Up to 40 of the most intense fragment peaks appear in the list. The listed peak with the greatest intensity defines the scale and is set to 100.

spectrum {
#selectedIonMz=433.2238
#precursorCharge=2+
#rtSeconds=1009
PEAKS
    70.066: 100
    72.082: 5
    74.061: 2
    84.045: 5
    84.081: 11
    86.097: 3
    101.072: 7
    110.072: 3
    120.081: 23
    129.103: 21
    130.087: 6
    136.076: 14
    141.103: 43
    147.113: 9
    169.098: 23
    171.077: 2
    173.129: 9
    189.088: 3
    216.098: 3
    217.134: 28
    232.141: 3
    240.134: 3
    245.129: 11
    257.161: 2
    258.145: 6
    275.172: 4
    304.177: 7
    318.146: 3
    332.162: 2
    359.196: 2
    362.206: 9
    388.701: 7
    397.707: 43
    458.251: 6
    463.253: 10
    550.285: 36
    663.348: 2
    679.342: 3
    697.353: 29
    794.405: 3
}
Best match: APFSTSQK (confidence 99%)
PTMs: none; Formula: C38H60N10O13; Precursor mass error: -1.3 ppm; Explained intensity: 88%; Cleavages seen: 7 of 7; Measured neutral mass: 864.433 Da
Fragment annotation: [(147.11, "y(1)"), (275.17, "y(2)"), (362.21, "y(3)"), (463.25, "y(4)"), (550.29, "y(5)"), (697.35, "y(6)"), (794.41, "y(7)"), (397.71, "y(7)^2+"), (169.10, "b(2)"), (129.10, "y(1)-18"), (130.09, "y(1)-17"), (257.16, "y(2)-18"), (258.15, "y(2)-17"), (679.34, "y(6)-18"), (388.70, "y(7)-18^2+"), (141.10, "a(2)"), (171.08, "int ST-18"), (189.09, "int ST"), (216.10, "int SQ"), (217.13, "int PF-28"), (245.13, "int PF"), (332.16, "int PFS"), (70.07, "imm. P"), (74.06, "imm. T"), (84.05, "imm. Q-17"), (84.08, "imm. K-17"), (101.07, "imm. Q"), (120.08, "imm. F")]

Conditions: The biological source of the sample is Fusarium graminearum. Recorded for this sample: extract: stress granule-enriched fraction. The digesting enzyme was trypsin. Note that the instrument was Q Exactive.